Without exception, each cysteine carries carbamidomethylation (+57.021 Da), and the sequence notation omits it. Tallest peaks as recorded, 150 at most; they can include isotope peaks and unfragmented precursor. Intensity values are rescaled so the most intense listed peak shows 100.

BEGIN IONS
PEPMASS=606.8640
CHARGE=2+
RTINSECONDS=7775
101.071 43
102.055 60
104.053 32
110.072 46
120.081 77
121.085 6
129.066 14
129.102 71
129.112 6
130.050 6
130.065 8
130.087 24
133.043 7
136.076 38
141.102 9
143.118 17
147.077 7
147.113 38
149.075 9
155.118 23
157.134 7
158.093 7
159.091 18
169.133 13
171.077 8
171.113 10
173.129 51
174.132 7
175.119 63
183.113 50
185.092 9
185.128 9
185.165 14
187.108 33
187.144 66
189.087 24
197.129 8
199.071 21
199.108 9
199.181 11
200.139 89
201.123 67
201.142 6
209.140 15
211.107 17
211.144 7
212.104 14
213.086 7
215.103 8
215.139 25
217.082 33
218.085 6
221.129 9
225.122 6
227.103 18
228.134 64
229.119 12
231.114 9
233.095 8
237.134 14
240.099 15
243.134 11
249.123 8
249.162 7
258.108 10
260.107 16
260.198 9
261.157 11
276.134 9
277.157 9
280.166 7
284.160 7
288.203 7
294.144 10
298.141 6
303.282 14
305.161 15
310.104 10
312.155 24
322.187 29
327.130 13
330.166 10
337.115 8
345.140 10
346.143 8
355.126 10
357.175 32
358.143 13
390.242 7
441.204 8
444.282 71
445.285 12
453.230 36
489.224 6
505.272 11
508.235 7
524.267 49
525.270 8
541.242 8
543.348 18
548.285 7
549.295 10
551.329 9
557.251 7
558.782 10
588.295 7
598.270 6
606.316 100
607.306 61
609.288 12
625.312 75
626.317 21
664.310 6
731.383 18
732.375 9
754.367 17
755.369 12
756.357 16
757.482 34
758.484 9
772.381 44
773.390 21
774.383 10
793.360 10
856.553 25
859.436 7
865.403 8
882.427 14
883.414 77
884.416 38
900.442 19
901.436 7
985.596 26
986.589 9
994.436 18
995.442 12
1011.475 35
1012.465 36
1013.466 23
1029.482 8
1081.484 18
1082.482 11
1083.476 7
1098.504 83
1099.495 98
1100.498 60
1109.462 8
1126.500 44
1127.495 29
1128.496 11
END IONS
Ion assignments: 200.139 [a2] | 444.282 [y4] | 129.102 [y1-H2O] | 228.134 [b2] | 102.055 [imm. E] | 147.113 [y1] | 757.482 [y7] | 357.175 [b3] | 985.596 [y9] | 856.553 [y8] | 130.087 [y1-NH3] | 543.348 [y5] | 211.107 [b2-NH3] | 445.285 [y4 13C] | 260.198 [y2] | 758.484 [y7 13C] | 201.142 [a2 13C]
Best match: NLEVTIVPSIK (99%)
Elemental formula: C55H97N13O17
Theoretical neutral mass: 1211.7125 Da
Precursor error: +0.7 ppm
Share of listed intensity explained: 19%
Bond coverage: 7 of 10
From protein: SID1 transmembrane family member 1 (SIDT1, Q9NXL6)
Protein positions: 292-302

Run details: Biological source: Homo sapiens. Experimental condition: material: brain tissue; clinical group: idiopathic Parkinson's disease. Protease: trypsin. MS2 spectra: HCD, acquired on Q Exactive HF.